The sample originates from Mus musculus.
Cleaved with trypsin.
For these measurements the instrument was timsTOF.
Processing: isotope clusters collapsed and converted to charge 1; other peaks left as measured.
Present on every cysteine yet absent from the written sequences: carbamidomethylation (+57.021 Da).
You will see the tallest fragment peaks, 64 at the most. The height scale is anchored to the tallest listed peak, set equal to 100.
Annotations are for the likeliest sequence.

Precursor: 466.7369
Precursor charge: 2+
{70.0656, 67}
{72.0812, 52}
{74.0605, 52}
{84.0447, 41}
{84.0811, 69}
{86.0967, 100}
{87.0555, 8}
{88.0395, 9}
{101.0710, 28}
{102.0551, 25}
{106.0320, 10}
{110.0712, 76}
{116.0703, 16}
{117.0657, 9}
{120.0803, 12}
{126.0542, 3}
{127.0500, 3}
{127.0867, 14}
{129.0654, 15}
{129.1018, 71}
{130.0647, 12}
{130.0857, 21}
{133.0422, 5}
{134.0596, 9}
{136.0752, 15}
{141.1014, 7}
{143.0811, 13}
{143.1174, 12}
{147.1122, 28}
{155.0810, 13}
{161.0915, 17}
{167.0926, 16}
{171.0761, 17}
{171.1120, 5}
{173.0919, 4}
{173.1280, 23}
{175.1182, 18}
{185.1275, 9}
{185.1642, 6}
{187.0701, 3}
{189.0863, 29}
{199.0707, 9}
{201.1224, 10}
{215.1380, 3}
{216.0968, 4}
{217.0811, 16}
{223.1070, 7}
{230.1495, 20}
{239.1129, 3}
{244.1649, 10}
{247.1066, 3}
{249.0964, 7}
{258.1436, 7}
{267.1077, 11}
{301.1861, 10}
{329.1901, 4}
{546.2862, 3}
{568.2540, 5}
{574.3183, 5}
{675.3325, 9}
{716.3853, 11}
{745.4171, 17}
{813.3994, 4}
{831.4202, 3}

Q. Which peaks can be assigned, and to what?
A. 147.1122 [y1+ +K], 244.1649 [y2+ +P], 301.1861 [y3+ +G], 716.3853 [y7+], 831.4202 [y8+ +D], 217.0811 [b2+ +TD], 129.1018 [y1-H2O+], 130.0857 [y1-NH3+], 813.3994 [y8-H2O+], 199.0707 [b2-H2O+], 74.0605 [a1+], 189.0863 [a2+], 258.1436 [int(SIG)], 70.0656 [imm. P], 84.0811 [imm. K-NH3], 86.0967 [imm. L/I], 87.0555 [imm. N], 88.0395 [imm. D]

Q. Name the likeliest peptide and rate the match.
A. TDTNSIGPK
Confidence in the match: 99%

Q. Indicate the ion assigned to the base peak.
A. The identity of the m/z 86.0967 peak is imm. L/I: the immonium ion of leucine or isoleucine.